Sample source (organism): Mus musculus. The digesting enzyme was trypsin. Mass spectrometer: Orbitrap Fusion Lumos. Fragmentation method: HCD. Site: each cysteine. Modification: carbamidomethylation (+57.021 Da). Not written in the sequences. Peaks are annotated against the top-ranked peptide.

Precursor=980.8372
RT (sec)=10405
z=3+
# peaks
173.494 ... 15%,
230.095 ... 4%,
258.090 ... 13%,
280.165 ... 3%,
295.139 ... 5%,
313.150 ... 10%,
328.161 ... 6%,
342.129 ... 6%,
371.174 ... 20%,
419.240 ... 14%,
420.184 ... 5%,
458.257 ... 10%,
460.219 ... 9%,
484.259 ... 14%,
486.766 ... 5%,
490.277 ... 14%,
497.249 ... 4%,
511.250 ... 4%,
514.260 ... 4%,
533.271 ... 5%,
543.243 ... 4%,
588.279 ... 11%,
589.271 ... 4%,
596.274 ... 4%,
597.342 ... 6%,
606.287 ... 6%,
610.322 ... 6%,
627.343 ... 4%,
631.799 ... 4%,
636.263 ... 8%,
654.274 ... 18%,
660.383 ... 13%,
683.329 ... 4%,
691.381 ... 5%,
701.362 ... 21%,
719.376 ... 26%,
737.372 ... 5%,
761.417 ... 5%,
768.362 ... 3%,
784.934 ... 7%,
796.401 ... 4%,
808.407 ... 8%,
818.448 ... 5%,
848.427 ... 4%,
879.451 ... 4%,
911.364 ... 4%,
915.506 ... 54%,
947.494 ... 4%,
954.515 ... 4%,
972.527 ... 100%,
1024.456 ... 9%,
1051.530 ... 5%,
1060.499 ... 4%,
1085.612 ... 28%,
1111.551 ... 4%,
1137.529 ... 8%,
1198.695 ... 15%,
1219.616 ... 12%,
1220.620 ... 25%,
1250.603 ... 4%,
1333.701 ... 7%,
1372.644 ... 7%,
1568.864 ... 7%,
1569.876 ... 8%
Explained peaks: 419.240 -> y3, 490.277 -> y4, 660.383 -> y6, 818.448 -> y8, 915.506 -> y9, 458.257 -> y9^2, 972.527 -> y10, 486.766 -> y10^2, 1085.612 -> y11, 1198.695 -> y12, 1568.864 -> y15, 784.934 -> y15^2, 606.287 -> b6, 719.376 -> b7, 1060.499 -> b10, 1372.644 -> b13, 954.515 -> y10-H2O, 313.150 -> b4-H2O, 460.219 -> b5-H2O, 588.279 -> b6-H2O, 701.362 -> b7-H2O, 691.381 -> a7, 230.095 -> PC-CO internal, 258.090 -> PC internal, 342.129 -> PED internal, 371.174 -> PCI internal, 484.259 -> PCIL internal, 597.342 -> PCILI internal, 654.274 -> PEDPSQ internal, 1569.876 -> y15 M+1
Proposed peptides:
#1 SVSGFQLPEDPSQPCILIGPGTGIAPFR [0.90]
Modified residues: only the fixed ones
Monoisotopic mass: 2939.4851 Da
Explained intensity: 69%
Protein: Nitric oxide synthase, inducible (Nos2, P29477)
Stretches of unproven order: S1-Q6, P8-D10, P11-Q13, P14-I16, G21-T22, G23-I24, P26-R28